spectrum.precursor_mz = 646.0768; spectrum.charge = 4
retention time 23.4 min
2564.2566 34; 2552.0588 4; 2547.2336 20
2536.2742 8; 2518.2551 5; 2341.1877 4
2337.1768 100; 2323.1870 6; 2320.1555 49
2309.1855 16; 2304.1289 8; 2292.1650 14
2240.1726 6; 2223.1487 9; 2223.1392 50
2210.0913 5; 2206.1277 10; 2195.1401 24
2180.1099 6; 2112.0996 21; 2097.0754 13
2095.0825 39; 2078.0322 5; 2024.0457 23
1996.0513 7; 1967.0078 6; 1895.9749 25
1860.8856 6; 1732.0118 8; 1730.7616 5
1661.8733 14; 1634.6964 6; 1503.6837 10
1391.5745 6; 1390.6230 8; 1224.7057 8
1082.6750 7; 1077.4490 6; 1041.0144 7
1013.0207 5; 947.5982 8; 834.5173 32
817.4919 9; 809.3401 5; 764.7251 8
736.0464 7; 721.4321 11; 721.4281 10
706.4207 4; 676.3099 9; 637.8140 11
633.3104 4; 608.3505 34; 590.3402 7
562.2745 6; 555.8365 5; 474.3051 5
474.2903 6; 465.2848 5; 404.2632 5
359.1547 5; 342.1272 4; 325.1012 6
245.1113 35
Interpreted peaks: 245.1113 is y2, 342.1272 is y3-NH3, 359.1547 is y3, 465.2848 is int LTHL, 474.3051 is b8²⁺, 555.8365 is b9²⁺, 562.2745 is int PHQAQ, 590.3402 is b5-H2O, 608.3505 is b5, 721.4321 is b6, 809.3401 is y14-NH3²⁺, 817.4919 is b7-NH3, 834.5173 is b7, 947.5982 is b8, 1224.7057 is b10, 1634.6964 is y14, 1661.8733 is b14, 1730.7616 is y15-NH3, 1895.9749 is b16, 1996.0513 is a17, 2024.0457 is b17, 2078.0322 is b18-NH3, 2095.0825 is b18, 2195.1401 is a19, 2206.1277 is b19-NH3, 2223.1392 is b19, 2309.1855 is a20, 2320.1555 is b20-NH3, 2337.1768 is b20
Candidates:
#1 KQLTHLLIYNNGEHPHQAQNPE	high, 99%
Formula: C113H173N35O35 | Monoisotopic mass: 2580.2833 Da | Share of listed intensity explained: 64% | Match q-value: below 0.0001 | Protein: Large ribosomal subunit protein uL13 (rplM, A0A0H3C7X8) | Species: Caulobacter vibrioides | Precursor neutral mass: 2580.278 Da | Cleavage: one end was not made by the enzyme | Residues the ladder does not order: K1-H5, N11-H14, P15-H16, P21-E22

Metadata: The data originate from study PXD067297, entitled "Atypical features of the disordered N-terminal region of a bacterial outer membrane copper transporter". Organism: Caulobacter vibrioides NA1000. Recorded for this sample: strain: NA1000; medium: PYE. Digestion protease: trypsin. Acquisition was done on timsTOF Pro.